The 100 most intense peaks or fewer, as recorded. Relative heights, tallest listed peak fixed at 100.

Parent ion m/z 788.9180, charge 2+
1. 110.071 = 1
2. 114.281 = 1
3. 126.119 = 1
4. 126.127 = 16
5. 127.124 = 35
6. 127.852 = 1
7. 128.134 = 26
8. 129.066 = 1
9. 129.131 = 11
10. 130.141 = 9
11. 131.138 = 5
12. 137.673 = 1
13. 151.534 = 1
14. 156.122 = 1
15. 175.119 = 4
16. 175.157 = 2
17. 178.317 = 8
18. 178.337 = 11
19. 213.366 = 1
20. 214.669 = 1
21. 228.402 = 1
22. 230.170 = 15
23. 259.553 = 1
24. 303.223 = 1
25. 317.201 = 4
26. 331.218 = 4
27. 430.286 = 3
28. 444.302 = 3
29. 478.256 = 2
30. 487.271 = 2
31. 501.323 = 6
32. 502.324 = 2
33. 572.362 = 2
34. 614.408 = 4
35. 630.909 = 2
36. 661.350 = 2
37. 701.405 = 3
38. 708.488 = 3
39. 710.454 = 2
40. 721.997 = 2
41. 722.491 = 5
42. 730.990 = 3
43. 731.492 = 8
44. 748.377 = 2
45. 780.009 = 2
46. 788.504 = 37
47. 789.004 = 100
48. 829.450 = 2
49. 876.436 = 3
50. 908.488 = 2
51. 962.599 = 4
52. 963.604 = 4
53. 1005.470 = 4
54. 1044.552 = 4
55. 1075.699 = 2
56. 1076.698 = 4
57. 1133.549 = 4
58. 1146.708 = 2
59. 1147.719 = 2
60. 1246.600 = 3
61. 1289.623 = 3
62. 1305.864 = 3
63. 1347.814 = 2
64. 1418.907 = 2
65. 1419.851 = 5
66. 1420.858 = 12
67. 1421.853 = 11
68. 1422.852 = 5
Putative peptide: [TMT6plex]-TLQEQSGAMNIR
Assignment confidence: near certain
Chemical formula: C62[13C]4H114N19[15N]O22S
Precursor mass error: -1.7 ppm
Intensity explained: 37%
Backbone bonds with an ion: 9 of 11
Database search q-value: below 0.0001
Organism: Homo sapiens
Stretches of unproven order: G7-A8, M9-N10
Peak labels:
m/z 126.119: reporter
m/z 126.127: reporter
m/z 127.124: reporter
m/z 128.134: reporter
m/z 129.131: reporter
m/z 130.141: reporter
m/z 131.138: reporter
m/z 175.119: y1
m/z 230.170: intact tag
m/z 303.223: a1
m/z 331.218: b1
m/z 444.302: b2
m/z 572.362: b3
m/z 661.350: y6
m/z 701.405: b4
m/z 748.377: y7
m/z 829.450: b5
m/z 876.436: y8
m/z 1005.470: y9
m/z 1044.552: b8
m/z 1133.549: y10
m/z 1246.600: y11
m/z 1289.623: b10

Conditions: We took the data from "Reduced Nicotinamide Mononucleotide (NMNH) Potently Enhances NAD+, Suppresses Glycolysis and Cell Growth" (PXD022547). The sample is from Homo sapiens. Sample conditions: material: cultured cells. Proteolysis was carried out with trypsin. Mass spectrometer Orbitrap Fusion Lumos, fragmentation HCD.